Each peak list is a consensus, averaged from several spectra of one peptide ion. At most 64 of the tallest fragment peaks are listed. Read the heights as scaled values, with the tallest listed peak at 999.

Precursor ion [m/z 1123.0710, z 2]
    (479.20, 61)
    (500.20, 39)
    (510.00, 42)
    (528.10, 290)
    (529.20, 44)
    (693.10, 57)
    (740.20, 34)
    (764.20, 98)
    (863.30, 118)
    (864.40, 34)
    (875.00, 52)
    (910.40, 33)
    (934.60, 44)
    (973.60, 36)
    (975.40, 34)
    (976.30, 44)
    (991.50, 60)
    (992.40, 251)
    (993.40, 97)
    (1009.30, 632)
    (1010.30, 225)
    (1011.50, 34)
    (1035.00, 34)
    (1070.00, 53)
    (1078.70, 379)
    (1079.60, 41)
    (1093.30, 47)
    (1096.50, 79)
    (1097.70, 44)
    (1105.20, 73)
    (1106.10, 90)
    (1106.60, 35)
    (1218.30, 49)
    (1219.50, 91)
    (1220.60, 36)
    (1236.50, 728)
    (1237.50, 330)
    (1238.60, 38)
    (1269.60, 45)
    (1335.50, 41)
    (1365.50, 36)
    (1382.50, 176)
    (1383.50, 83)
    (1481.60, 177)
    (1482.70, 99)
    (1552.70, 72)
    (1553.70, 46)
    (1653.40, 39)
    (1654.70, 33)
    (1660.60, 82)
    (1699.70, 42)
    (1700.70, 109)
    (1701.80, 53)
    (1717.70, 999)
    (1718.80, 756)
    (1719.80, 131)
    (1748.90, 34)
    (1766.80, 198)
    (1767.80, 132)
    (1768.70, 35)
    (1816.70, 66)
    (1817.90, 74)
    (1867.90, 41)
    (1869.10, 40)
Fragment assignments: 479.20 (y5); 500.20 (a5); 510.00 (b5-18); 528.10 (b5); 529.20 (b5 isotope); 693.10 (y7); 764.20 (y8); 863.30 (y9); 864.40 (y9 isotope); 910.40 (b9); 976.30 (y10); 992.40 (b10-17); 993.40 (b10-17 isotope); 1009.30 (b10); 1010.30 (b10 isotope); 1219.50 (y12-17); 1220.60 (y12-17 isotope); 1236.50 (y12); 1237.50 (y12 isotope); 1269.60 (b12); 1335.50 (y13); 1365.50 (b13-17); 1382.50 (b13); 1383.50 (b13 isotope); 1481.60 (b14); 1482.70 (b14 isotope); 1552.70 (b15); 1553.70 (b15 isotope); 1660.60 (y16); 1699.70 (y17-18); 1700.70 (y17-17); 1701.80 (y17-17 isotope); 1717.70 (y17); 1718.80 (y17 isotope); 1748.90 (b17-18); 1766.80 (b17); 1767.80 (b17 isotope); 1816.70 (y18); 1867.90 (b18); 1869.10 (b18 isotope)
Best match: GIEEVGPNNVPYIVATITSNSA, 0.99
Elemental formula: C98H157N25O35; Monoisotopic mass: 2244.1274 Da; Explained intensity: 81%; Bond coverage: 11 of 21; From protein: Tryptophanase (tnaA, P0A853); Location: 179-200; Protein's organism: Escherichia coli

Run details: Organism: Escherichia coli. Which fragmentation method? CID. Fragment masses are of low resolution, good to about 0.5 m/z.